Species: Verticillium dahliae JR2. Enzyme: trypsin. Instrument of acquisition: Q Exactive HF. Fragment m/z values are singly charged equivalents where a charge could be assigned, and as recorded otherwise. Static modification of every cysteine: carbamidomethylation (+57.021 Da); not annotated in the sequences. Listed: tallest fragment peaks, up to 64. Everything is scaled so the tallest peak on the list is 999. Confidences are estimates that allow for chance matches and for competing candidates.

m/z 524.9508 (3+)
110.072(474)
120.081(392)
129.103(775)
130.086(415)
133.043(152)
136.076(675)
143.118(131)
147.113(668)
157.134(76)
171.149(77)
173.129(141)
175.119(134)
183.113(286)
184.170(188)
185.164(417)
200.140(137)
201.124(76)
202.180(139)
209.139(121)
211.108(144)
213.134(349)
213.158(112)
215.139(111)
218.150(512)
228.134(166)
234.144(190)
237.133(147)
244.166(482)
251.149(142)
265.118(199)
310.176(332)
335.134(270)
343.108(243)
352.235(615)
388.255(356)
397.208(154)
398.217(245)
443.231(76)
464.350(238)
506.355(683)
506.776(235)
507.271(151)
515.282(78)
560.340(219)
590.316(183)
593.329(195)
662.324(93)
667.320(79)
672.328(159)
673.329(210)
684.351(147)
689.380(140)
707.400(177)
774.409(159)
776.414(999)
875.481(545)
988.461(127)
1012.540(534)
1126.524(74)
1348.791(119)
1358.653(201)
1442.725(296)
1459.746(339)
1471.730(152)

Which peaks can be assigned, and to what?
110.072 → H immonium
129.103 → y1-H2O
130.086 → y1-NH3
136.076 → Y immonium
147.113 → y1
200.140 → a2
201.124 → y2-NH3
209.139 → int(HV-CO)
211.108 → b2-NH3
218.150 → y2
228.134 → b2
237.133 → int(HV)
251.149 → int(IH)
335.134 → int(NGY)
388.255 → y4
506.776 → y10(2+)
590.316 → y6
689.380 → y7
776.414 → y8
875.481 → y9
1012.540 → y10
1442.725 → y14-NH3
1459.746 → y14

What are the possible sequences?
INGYIHVSVSDAVAK
Confidence: 99%
Not ruled out: none close